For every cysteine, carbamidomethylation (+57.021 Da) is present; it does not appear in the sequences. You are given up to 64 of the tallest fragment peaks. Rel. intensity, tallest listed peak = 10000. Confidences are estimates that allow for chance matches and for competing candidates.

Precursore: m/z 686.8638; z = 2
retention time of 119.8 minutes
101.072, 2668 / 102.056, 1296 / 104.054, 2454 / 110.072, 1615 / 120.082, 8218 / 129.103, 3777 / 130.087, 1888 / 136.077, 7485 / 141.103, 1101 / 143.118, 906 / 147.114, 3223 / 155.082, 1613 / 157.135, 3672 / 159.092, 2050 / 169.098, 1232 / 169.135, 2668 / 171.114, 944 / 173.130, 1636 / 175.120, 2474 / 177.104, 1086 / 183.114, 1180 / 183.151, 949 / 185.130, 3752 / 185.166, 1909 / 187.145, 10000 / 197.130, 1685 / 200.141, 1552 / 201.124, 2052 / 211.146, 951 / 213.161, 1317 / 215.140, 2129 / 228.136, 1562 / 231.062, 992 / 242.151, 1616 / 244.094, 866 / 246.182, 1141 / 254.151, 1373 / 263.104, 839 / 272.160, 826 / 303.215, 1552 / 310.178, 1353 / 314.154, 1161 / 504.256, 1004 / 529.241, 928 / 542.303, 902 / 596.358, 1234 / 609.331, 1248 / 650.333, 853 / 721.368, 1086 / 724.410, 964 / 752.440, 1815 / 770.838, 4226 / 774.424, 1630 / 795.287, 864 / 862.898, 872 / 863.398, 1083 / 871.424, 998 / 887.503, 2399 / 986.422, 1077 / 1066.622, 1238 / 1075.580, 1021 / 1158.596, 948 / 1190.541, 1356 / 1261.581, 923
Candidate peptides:
- TIEGGYPLFTFK (0.90)
Modified residues: none | Elemental formula: C67H97N13O18 | Monoisotopic mass: 1371.7075 Da | Precursor error: +4.1 ppm | Bonds covered: 4 of 11 | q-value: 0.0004 | From protein: Phosphatidylglycerol phospholipase (CAALFM_C602420WA, Q59S57) | Protein's organism: Candida albicans | Stretches of unproven order: T1-I2, E3-Y6, P7-L8, F9-F11
Peak assignments:
101.072, 2668 ? / 102.056, 1296 Imm-E / 104.054, 2454 ? / 110.072, 1615 ? / 120.082, 8218 Imm-F / 129.103, 3777 y1-H2O / 130.087, 1888 y1-NH3 / 136.077, 7485 Imm-Y / 141.103, 1101 ? / 143.118, 906 ? / 147.114, 3223 y1 / 155.082, 1613 ? / 157.135, 3672 ? / 159.092, 2050 ? / 169.098, 1232 ? / 169.135, 2668 ? / 171.114, 944 ? / 173.130, 1636 ? / 175.120, 2474 ? / 177.104, 1086 ? / 183.114, 1180 ? / 183.151, 949 ? / 185.130, 3752 ? / 185.166, 1909 ? / 187.145, 10000 a2 / 197.130, 1685 b2-H2O / 200.141, 1552 ? / 201.124, 2052 ? / 211.146, 951 ? / 213.161, 1317 ? / 215.140, 2129 b2 / 228.136, 1562 ? / 231.062, 992 ? / 242.151, 1616 ? / 244.094, 866 int(EGG) / 246.182, 1141 ? / 254.151, 1373 ? / 263.104, 839 ? / 272.160, 826 ? / 303.215, 1552 ? / 310.178, 1353 ? / 314.154, 1161 ? / 504.256, 1004 ? / 529.241, 928 ? / 542.303, 902 y4 / 596.358, 1234 ? / 609.331, 1248 ? / 650.333, 853 ? / 721.368, 1086 ? / 724.410, 964 ? / 752.440, 1815 y6 / 770.838, 4226 ? / 774.424, 1630 ? / 795.287, 864 ? / 862.898, 872 ? / 863.398, 1083 ? / 871.424, 998 ? / 887.503, 2399 ? / 986.422, 1077 ? / 1066.622, 1238 ? / 1075.580, 1021 ? / 1158.596, 948 y10 / 1190.541, 1356 ? / 1261.581, 923 ?

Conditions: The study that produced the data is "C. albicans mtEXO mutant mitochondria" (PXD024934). Organism(s): Candida albicans. Sample conditions: material: isolated mitochondria; extract: FASP trypsin digest. The proteins had been digested by trypsin. These are HCD spectra acquired on LTQ Orbitrap Elite.